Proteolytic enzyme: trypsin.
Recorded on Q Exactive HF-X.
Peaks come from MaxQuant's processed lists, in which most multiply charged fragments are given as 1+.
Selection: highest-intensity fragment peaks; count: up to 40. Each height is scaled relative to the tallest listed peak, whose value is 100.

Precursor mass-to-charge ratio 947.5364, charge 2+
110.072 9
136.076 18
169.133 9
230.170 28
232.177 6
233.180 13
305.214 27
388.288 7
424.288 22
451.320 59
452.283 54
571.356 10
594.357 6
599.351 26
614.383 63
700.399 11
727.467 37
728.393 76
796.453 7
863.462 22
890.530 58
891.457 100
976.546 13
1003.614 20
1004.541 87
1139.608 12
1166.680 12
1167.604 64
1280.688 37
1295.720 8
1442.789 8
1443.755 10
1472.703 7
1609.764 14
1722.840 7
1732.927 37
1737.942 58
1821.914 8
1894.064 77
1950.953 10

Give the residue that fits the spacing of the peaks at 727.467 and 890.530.
Measured gap 163.063 versus residue mass 163.063: a match to tyrosine (Y).

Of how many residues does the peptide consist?
9 residues.

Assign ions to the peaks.
451.32: y1 +K(+304.21), 614.38: y2 +Y, 727.47: y3 +L, 890.53: y4 +Y, 1003.61: y5 +I, 1166.68: y6 +Y, 1295.72: y7 +E, 1442.79: y8 +F, 452.28: b1 +(+304.21)-F, 599.35: b2 +F, 728.39: b3 +E, 891.46: b4 +Y, 1004.54: b5 +I, 1167.60: b6 +Y, 1280.69: b7 +L, 1443.76: b8 +Y, 424.29: a1, 571.36: a2, 700.40: a3, 863.46: a4, 976.55: a5, 1139.61: a6, 1894.06: p, 136.08: imm. Y, 305.21: tag ion

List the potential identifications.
{"(+304.21)-FFEYIYLYK(+304.21)": 0.99}

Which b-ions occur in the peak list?
b1, b2, b3, b4, b5, b6, b7 and b8.

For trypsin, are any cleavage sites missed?
Count: 0.

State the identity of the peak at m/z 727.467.
At m/z 727.467 the ion is y3, which denotes the last 3 residues (LYK), charge 1+.